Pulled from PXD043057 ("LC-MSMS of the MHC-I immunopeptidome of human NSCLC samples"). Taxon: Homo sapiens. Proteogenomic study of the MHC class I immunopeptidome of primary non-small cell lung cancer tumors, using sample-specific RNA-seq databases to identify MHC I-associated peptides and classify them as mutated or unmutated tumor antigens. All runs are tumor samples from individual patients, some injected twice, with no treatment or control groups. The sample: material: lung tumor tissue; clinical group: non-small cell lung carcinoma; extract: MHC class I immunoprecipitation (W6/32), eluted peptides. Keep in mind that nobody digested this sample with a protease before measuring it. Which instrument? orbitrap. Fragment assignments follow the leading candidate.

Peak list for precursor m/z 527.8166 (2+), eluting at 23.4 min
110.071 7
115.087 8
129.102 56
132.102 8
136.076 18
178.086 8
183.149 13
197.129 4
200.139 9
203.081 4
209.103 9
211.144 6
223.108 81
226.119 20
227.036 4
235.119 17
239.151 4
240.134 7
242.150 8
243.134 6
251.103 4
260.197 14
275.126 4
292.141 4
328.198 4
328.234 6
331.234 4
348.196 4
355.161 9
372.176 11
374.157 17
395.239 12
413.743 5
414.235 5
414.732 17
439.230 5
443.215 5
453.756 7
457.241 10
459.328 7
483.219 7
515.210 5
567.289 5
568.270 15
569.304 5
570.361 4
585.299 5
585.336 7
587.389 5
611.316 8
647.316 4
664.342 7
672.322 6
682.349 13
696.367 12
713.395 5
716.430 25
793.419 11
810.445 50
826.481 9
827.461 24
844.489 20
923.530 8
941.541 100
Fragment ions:
ion	m/z
y(1)+	132.10
y(2)+	260.20
y(3)+	331.23
y(4)+	459.33
y(5)+	587.39
y(6)+	716.43
y(7)+	844.49
y(8)+	941.54
b(2)+	211.14
b(8)+	923.53
y(5)-NH3+	570.36
y(7)-H2O+	826.48
y(7)-NH3+	827.46
y(7)-H2O++	413.74
y(7)-NH3++	414.24
b(8)-NH3++	453.76
a(2)+	183.15
internal-QKA	328.20
internal-KAK	328.23
internal-PQE	355.16
internal-EQKA	457.24
internal-PQEQ	483.22
internal-PQEQK	611.32
internal-PQEQKA	682.35
ID: LPQEQKAKI, 0.99
Molecular formula: C47H83N13O14; Calculated monoisotopic mass: 1053.6182 Da; Precursor error: +0.4 ppm; Bond coverage: 8 of 8; Protein match: Catenin alpha-1 (CTNNA1, P35221); Residues: 676-684; Residues the ladder does not order: none